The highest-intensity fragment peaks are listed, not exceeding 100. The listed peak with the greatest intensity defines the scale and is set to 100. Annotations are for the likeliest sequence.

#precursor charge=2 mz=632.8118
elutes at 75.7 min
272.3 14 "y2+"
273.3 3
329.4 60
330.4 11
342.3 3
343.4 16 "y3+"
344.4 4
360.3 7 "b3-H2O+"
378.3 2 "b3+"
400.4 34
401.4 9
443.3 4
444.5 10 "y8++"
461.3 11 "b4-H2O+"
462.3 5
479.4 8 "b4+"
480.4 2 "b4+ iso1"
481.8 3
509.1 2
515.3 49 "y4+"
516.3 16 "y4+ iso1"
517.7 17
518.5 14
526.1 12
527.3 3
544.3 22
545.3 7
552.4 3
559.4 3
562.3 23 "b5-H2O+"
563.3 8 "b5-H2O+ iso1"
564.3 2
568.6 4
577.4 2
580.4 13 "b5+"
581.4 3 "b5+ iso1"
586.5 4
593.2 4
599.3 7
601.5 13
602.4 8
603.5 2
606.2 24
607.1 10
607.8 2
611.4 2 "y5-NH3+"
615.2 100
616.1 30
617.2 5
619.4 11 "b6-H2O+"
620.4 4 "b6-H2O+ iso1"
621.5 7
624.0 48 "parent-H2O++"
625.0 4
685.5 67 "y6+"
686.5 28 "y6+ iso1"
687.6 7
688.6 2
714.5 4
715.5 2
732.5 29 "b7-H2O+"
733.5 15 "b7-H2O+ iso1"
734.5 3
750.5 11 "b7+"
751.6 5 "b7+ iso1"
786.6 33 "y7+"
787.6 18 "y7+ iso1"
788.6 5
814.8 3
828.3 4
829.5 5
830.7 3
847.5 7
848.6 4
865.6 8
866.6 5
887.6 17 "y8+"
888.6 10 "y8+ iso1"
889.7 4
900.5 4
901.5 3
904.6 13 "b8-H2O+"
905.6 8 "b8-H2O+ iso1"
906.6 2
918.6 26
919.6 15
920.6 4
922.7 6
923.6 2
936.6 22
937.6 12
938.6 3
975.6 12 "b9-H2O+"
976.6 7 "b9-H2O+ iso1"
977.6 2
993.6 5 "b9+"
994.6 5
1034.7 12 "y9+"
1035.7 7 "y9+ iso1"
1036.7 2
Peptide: ETFTTGLD(cam)APR
Reliability: 0.55
Not ruled out: none
Neutral mass: 1263.609 Da

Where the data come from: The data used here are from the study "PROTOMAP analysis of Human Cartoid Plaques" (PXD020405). The sample was obtained from Homo sapiens. 100 µg protein extract separated on 10% SDS-PAGE; each lane cut into 22 bands, in-gel trypsin digestion; label-free LC-MS/MS on LTQ or LTQ Orbitrap Velos. Experimental condition: material: carotid atherosclerotic plaque tissue; clinical group: carotid atherosclerosis; method: SDS-PAGE in-gel tryptic digest, label-free LC-MS/MS; fraction: gel band 1. The protein sample was treated with trypsin for digestion. These are CID spectra. Fragment m/z values are accurate only to about 0.5.